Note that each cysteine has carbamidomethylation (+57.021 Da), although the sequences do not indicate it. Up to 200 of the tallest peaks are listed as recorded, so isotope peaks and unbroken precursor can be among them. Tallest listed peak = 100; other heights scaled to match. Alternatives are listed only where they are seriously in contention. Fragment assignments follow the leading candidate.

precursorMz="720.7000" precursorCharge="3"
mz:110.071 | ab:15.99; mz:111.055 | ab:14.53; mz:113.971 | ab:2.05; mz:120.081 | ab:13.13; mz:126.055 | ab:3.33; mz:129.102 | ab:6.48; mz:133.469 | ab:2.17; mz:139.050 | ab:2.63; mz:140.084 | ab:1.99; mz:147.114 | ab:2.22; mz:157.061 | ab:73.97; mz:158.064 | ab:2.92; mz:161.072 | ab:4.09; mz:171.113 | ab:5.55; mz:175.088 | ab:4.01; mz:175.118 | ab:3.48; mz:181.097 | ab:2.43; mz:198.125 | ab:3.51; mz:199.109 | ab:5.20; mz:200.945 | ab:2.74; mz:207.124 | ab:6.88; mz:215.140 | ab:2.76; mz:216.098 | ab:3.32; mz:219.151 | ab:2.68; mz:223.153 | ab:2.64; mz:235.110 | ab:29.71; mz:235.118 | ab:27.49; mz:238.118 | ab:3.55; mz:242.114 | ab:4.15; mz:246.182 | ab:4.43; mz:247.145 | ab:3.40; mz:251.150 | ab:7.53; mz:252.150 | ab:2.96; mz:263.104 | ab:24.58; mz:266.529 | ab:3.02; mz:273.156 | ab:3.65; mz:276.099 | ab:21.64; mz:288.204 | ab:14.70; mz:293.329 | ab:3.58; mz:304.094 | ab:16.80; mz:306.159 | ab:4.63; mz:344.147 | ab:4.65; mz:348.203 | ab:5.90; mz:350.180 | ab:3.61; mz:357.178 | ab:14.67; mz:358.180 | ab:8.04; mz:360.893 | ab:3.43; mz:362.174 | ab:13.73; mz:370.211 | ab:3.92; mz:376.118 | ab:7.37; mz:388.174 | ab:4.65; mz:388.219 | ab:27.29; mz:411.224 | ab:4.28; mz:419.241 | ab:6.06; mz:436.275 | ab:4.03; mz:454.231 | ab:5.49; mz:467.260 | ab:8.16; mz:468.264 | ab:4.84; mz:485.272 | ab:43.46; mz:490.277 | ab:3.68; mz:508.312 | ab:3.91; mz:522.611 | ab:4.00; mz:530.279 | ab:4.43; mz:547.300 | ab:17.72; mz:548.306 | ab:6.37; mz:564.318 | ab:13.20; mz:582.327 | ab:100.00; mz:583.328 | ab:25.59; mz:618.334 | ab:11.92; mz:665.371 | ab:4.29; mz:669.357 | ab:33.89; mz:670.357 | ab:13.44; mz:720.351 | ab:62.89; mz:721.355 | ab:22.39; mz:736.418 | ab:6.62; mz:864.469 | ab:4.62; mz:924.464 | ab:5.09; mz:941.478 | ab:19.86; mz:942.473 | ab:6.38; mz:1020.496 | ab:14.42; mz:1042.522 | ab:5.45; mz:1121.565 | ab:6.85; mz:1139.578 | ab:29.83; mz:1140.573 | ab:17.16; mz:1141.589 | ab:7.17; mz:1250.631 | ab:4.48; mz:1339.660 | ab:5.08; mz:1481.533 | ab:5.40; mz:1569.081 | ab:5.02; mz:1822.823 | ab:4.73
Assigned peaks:
- 147.114: y1
- 388.219: y4
- 485.272: y5
- 582.327: y6
- 669.357: y7
- 941.478: y10
- 1042.522: y11
- 1139.578: y12
- 129.102: y1-H2O
- 273.156: y3-H2O
- 370.211: y4-H2O
- 467.260: y5-H2O
- 564.318: y6-H2O
- 924.464: y10-NH3
- 1121.565: y12-H2O
- 1250.631: y13-NH3
- 242.114: int. PGS
- 306.159: int. APH
- 348.203: int. PHL
- 419.241: int. APHL
- 547.300: int. PHLAQ
- 110.071: immonium H
- 120.081: immonium F
- 468.264: y5-H2O iso1
- 548.306: int. PHLAQ iso1
- 583.328: y6 iso1
- 670.357: y7 iso1
- 942.473: y10 iso1
- 1140.573: y12 iso1
Suggested sequence: [Acetyl]-DFVAPHLAQPTGSQSPPPGSK
P(correct): 90%
Alternative assignments: none close
Chemical formula: C96H146N26O31 | Calculated monoisotopic mass: 2159.0647 Da | Protein: FAST kinase domain-containing protein 4 (TBRG4, Q969Z0) | Position in protein: 539-559 | Neutral mass: 2159.078 Da | Order not shown by the fragments: D1-Q9, G12-Q14, P18-S20

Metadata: Organism of origin: Homo sapiens. Protein cleavage by trypsin. Fragment ions were generated by HCD.